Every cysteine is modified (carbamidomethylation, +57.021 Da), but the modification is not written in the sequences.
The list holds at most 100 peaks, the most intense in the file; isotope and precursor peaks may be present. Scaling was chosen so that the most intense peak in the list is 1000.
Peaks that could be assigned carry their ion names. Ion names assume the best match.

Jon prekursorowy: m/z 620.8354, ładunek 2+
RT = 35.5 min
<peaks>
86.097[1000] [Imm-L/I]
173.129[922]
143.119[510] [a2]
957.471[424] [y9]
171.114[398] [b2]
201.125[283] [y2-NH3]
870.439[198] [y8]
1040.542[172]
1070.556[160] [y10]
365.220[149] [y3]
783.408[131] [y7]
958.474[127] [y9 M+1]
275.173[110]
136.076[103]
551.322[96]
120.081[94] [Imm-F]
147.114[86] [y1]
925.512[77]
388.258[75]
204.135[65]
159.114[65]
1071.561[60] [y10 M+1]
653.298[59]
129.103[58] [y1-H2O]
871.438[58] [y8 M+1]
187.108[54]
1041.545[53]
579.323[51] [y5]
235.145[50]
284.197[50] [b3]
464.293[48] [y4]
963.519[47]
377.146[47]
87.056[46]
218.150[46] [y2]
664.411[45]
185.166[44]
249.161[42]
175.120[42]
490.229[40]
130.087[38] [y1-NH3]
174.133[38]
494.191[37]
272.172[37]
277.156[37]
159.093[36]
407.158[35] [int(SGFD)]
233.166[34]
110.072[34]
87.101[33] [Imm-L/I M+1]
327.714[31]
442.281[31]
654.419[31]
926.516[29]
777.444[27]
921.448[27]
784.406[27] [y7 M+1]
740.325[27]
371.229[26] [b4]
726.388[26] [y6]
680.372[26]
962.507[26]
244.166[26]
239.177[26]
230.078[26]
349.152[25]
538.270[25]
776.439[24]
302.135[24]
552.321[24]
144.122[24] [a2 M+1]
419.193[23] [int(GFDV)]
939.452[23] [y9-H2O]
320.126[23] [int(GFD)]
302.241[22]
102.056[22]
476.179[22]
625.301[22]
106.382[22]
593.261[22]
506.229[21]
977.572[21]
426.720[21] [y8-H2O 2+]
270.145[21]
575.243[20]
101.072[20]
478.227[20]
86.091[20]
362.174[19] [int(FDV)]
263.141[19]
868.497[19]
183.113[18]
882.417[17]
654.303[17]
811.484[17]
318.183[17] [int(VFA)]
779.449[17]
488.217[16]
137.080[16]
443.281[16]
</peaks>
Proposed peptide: AVISSGFDVFAK - 0.99
Share of listed intensity explained: 56% | Cleavages seen: 10 of 11 | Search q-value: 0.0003 | Neutral mass: 1239.656 Da | Stretches of unproven order: A1-V2

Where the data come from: Species sampled: Equus caballus. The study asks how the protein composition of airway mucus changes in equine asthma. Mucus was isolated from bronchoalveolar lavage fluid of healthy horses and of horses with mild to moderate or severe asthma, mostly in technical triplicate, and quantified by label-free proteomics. Alcian Blue precipitation of mucus from cell-free BALF, resolubilisation, dialysis, FASP with Lys-C/trypsin digestion, C18 StageTip desalting; nano-LC (PepMap C18, 50 cm) on Q Exactive HF, data-dependent top-15, label-free quantification. Proteins were cut into peptides with trypsin. These are HCD spectra acquired on Q Exactive HF.